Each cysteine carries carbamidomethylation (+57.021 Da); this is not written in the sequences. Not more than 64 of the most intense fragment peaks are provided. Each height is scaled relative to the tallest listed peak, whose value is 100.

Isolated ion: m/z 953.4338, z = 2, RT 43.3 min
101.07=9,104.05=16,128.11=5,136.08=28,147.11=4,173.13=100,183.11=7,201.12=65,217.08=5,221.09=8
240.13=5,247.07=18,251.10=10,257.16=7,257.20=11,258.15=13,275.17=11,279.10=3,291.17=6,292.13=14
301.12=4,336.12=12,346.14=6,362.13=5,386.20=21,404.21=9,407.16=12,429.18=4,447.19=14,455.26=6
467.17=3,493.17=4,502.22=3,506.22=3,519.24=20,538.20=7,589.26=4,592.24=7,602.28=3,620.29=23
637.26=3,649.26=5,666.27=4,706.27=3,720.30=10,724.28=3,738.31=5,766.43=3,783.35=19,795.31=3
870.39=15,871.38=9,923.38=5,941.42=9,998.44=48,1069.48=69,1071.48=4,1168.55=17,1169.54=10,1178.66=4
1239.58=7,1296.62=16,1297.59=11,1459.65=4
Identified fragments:
  147.11 y(1)
  275.17 y(2)
  404.21 y(3)
  519.24 y(4)
  620.29 y(5)
  783.35 y(6)
  870.39 y(7)
  941.42 y(8)
  998.44 y(9)
  1069.48 y(10)
  1168.55 y(11)
  1239.58 y(12)
  1296.62 y(13)
  1459.65 y(14)
  201.12 b(2)
  447.19 b(4)
  738.31 b(7)
  257.16 y(2)-H2O
  258.15 y(2)-NH3
  386.20 y(3)-H2O
  502.22 y(4)-NH3
  602.28 y(5)-H2O
  183.11 b(2)-H2O
  429.18 b(4)-H2O
  592.24 b(5)-H2O
  649.26 b(6)-H2O
  720.30 b(7)-H2O
  173.13 a(2)
  217.08 internal TD
  221.09 internal YG
  247.07 internal MD
  251.10 internal SY
  279.10 internal DY
  292.13 internal YGA
  336.12 internal DYG
  346.14 internal VMD
  407.16 internal DYGA
  101.07 imm. Q
  104.05 imm. M
  136.08 imm. Y
Peptide call: TVMDYGAVAGASYTDEQK
How sure: 99%
Modifications: none
Precursor mass error: +3.6 ppm
Observed mass: 1904.853 Da
Order taken from the database: T1-V2, M3-D4

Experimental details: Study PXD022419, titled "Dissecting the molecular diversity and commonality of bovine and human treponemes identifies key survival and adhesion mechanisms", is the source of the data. Conditions of this sample: organism: Treponema pedis; material: cell pellet. Digest: trypsin. Spectrometer: Q Exactive.